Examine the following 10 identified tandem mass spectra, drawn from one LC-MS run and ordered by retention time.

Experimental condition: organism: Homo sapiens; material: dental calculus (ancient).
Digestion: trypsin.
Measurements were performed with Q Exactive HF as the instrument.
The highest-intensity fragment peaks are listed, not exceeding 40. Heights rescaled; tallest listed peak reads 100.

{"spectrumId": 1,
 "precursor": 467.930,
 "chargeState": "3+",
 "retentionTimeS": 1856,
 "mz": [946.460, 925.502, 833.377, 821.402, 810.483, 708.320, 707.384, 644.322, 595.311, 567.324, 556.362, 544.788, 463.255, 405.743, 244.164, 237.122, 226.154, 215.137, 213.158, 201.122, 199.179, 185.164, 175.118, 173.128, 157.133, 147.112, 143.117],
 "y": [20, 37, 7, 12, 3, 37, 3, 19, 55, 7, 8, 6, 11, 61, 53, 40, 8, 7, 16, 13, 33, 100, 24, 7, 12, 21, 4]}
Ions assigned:
ion	m/z
y1 +K	147.112
y2 +P	244.164
y7	810.483
y7++	405.743
y8 +D	925.502
y8++	463.255
y9++ +Y	544.788
y10++ +T	595.311
b2 +LV	213.158
y2-H2O	226.154
a2	185.164
internal VT-CO	173.128
internal VT	201.122
Match: LVTYDARPELPK
Confidence: 0.99
Residues whose order the peaks leave open: L1-V2, A6-L10

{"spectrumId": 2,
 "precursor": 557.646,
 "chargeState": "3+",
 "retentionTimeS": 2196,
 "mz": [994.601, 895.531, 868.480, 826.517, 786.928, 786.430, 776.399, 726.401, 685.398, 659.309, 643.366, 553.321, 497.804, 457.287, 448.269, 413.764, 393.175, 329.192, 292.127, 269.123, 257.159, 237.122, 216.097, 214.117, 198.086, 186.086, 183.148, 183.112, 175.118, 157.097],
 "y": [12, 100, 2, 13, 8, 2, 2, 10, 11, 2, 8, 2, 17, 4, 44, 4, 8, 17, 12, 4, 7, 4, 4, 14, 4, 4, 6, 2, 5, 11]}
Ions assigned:
ion	m/z
y1 +R	175.118
y3 +PG	329.192
y4 +K	457.287
y6 +EV	685.398
y8 +PI	895.531
y8++	448.269
y9 +V	994.601
y9++	497.804
y11++ +YQ	643.366
y15++	786.430
b2 +VG	157.097
b3 +G	214.117
b8	776.399
y10-NH3++	553.321
b7-H2O	659.309
internal GGA	186.086
internal YQ	292.127
internal TYQ	393.175
Match: VGGATYQVPIEVKPGR
Confidence: 0.99
Residues whose order the peaks leave open: A4-T5, Y6-Q7, P9-I10, E11-V12, P14-G15

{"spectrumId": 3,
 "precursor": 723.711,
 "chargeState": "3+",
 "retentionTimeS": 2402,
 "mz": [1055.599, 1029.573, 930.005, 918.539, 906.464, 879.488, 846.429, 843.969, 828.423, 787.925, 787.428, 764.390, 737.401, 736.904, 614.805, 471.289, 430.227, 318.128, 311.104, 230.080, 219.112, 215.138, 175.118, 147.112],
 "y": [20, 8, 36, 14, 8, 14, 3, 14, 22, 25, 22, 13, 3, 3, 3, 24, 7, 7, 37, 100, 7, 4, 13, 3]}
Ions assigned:
ion	m/z
y1 +K	147.112
y5	471.289
y9	918.539
y10 +H	1055.599
y14++	736.904
y15++ +T	787.428
y16++ +L	843.969
y17++ +A	879.488
y18++ +T	930.005
b2 +YM(ox)	311.104
internal LT	215.138
y14++ isotope	737.401
y15++ isotope	787.925
Match: YM(ox)TALTFGNVHGVYKPGAVK
Confidence: 0.90
Residues whose order the peaks leave open: Y1-M2, F7-V10, G12-K15, P16-V19

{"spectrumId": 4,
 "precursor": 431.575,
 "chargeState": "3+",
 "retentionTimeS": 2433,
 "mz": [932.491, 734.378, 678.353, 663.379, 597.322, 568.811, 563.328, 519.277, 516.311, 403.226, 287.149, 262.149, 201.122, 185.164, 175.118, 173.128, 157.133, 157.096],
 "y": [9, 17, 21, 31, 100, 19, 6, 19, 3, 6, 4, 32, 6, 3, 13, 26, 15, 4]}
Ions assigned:
ion	m/z
y1 +R	175.118
y2 +S	262.149
y6	734.378
y8++ +FR	519.277
y9++ +V	568.811
y10++ +G	597.322
b2 +VG	157.096
Match: VGVFRPFVESR
Confidence: 0.99
Residues whose order the peaks leave open: F4-R5, P6-E9

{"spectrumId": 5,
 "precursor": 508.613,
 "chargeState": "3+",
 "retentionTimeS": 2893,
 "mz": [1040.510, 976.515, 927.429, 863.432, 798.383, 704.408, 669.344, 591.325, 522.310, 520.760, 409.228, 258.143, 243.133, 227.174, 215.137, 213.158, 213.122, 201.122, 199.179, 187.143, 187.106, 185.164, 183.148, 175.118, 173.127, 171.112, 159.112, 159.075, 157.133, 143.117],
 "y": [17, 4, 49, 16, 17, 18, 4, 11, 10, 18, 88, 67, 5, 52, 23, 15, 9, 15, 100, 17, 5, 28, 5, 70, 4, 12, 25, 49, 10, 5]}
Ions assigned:
ion	m/z
y1 +R	175.118
y3 +PH	409.228
y4 +L	522.310
y5 +M(ox)	669.344
y6 +E	798.383
y7 +E	927.429
y8 +I	1040.510
y8++	520.760
b2 +TG	159.075
b3 +V	258.143
y7-CH4SO	863.432
y8-CH4SO	976.515
internal VI-CO	185.164
internal IL-CO	199.179
internal VI	213.158
internal IE-CO	215.137
internal IL	227.174
internal IE	243.133
Match: TGVILIEEM(ox)LPHR
Confidence: 0.99
Residues whose order the peaks leave open: T1-G2, P11-H12

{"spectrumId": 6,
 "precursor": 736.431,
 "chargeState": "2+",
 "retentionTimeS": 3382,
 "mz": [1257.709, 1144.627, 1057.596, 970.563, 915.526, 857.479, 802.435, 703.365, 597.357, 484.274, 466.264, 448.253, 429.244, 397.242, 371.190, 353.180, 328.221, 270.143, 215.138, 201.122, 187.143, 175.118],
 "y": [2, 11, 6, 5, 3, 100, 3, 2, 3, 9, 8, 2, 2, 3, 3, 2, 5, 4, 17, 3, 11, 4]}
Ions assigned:
ion	m/z
y1 +R	175.118
y9	857.479
y9++	429.244
y10 +I	970.563
y11 +S	1057.596
y12 +S	1144.627
y13 +L	1257.709
b2 +TL	215.138
b3 +L	328.221
b4-H2O	397.242
b5-H2O	484.274
b6-H2O	597.357
a2	187.143
internal LS	201.122
Match: TLLSSIPGAAVTSVR
Confidence: 0.90
Residues whose order the peaks leave open: T1-L2, P7-V14

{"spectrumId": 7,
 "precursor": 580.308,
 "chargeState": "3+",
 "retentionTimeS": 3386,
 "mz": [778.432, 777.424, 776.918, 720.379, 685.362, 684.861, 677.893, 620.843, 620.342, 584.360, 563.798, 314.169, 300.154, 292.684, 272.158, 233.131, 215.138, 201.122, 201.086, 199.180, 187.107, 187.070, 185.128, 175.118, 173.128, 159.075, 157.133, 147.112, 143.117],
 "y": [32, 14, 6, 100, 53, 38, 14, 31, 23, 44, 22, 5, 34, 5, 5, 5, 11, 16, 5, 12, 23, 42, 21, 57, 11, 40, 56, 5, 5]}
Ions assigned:
ion	m/z
y1 +R	175.118
y5	584.360
y5++	292.684
y10++	563.798
y11++ +L	620.342
y12++ +E	684.861
y13++ +A	720.379
y14++ +L	776.918
b2 +DA	187.070
b3 +L	300.154
a2	159.075
a3	272.158
internal AL-CO	157.133
internal AL	185.128
internal AE	201.086
internal LAE	314.169
y11++ isotope	620.843
y12++ isotope	685.362
Match: DALAELAEQVDVPGRR
Confidence: 0.90
Residues whose order the peaks leave open: D1-A2, A7-D11, V12-R15

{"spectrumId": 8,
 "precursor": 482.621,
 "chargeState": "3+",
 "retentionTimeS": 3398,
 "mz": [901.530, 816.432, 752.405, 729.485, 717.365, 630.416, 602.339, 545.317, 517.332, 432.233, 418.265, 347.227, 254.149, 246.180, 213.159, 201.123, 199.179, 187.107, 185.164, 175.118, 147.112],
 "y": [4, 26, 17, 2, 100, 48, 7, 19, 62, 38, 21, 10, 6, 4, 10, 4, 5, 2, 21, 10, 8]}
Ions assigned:
ion	m/z
y1 +K	147.112
y2 +V	246.180
y3 +T	347.227
y4 +A	418.265
y5 +V	517.332
y6 +I	630.416
y7 +V	729.485
y9 +GD	901.530
b4	432.233
b5 +I	545.317
b6 +G	602.339
b7 +D	717.365
b8 +V	816.432
y4-NH3++	201.123
internal VI-CO	185.164
internal VI	213.159
Match: RFAGIGDVIVATVK
Confidence: 0.99
Residues whose order the peaks leave open: R1-G4

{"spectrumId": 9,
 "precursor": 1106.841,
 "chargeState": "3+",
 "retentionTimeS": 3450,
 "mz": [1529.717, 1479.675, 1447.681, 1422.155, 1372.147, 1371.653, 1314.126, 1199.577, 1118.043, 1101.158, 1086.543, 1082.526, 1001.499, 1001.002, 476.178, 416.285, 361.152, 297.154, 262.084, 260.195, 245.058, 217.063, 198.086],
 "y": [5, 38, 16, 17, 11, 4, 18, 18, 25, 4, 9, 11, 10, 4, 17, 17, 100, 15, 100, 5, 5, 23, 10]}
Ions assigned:
ion	m/z
y2 +LK	260.195
y4 +GV	416.285
y9	1086.543
y17++	1001.002
y18++ +Y	1082.526
y19++ +A	1118.043
y20++ +Y	1199.577
y22++ +TQ	1314.126
y24++ +TD	1422.155
y25++ +D	1479.675
b2 +M(ox)N	262.084
b3 +V	361.152
b4 +D	476.178
y25-CH4SO++	1447.681
b2-CH4SO	198.086
b2-NH3	245.058
b3-CH4SO	297.154
p-NH3+++	1101.158
y17++ isotope	1001.499
Match: M(ox)NVDTDTQYAYTRPVAGWM(ox)YTNYEGVLK
Confidence: 0.90
Residues whose order the peaks leave open: M1-N2, T5-D6, T7-Q8, T12-M19, Y20-E24, G25-V26, L27-K28

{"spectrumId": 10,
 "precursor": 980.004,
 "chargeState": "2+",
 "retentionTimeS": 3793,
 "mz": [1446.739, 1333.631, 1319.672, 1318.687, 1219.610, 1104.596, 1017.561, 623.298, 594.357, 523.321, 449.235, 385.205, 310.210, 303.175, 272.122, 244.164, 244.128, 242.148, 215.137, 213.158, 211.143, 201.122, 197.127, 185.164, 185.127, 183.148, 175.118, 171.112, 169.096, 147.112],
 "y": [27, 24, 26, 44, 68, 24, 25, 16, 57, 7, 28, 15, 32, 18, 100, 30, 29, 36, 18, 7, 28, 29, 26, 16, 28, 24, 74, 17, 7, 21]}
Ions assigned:
ion	m/z
y1 +K	147.112
y2 +P	244.164
y5 +YDT	623.298
y9	1017.561
y10 +S	1104.596
y11 +D	1219.610
y12 +V	1318.687
y13 +Q	1446.739
b3 +DGV	272.122
b4 +L	385.205
b13-NH3	1319.672
a3	244.128
internal PL-CO	183.148
internal LA	185.127
internal VL-CO	185.164
internal PL	211.143
internal VL	213.158
internal LQ	242.148
Match: DGVLQQVDSPLALYDTPK
Confidence: 0.99
Residues whose order the peaks leave open: D1-V3, P10-L13, Y14-T16